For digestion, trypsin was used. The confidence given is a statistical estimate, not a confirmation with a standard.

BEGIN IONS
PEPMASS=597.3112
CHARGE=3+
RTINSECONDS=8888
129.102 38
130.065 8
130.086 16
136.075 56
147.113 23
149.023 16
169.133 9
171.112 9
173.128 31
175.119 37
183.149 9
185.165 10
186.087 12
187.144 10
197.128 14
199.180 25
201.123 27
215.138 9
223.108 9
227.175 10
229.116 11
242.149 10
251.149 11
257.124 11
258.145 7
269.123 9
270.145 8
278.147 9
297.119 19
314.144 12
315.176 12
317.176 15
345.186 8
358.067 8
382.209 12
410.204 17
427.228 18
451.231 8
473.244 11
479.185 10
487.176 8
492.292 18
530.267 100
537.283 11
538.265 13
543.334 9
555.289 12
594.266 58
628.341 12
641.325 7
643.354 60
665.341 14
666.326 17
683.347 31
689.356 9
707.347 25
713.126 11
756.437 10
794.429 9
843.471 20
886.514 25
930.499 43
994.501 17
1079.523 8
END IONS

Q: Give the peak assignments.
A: y(1) = 175.119 | b(2) = 186.087 | internal GAL = 242.149 | y(4)(2+) = 269.123 | b(4)-NH3 = 297.119 | b(4) = 314.144 | y(3)-CH4SO = 345.186 | b(5)-NH3 = 410.204 | b(5) = 427.228 | y(4)-CH4SO = 473.244 | y(5)-CH4SO = 530.267 | b(6)-H2O = 537.283 | b(6)-NH3 = 538.265 | b(6) = 555.289 | y(5) = 594.266 | y(6)-CH4SO = 643.354 | b(7)-H2O = 665.341 | b(7)-NH3 = 666.326 | b(7) = 683.347 | y(6) = 707.347 | y(7)-CH4SO = 756.437 | y(8)-CH4SO = 843.471 | y(9)-CH4SO = 930.499 | y(9) = 994.501

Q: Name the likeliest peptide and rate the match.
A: QGGALQQLSSLLGQSM(ox)R
Match probability: 0.99

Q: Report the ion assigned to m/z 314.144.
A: mz=314.144; ion=b(4); description=the first 4 residues (QGGA), charge 1+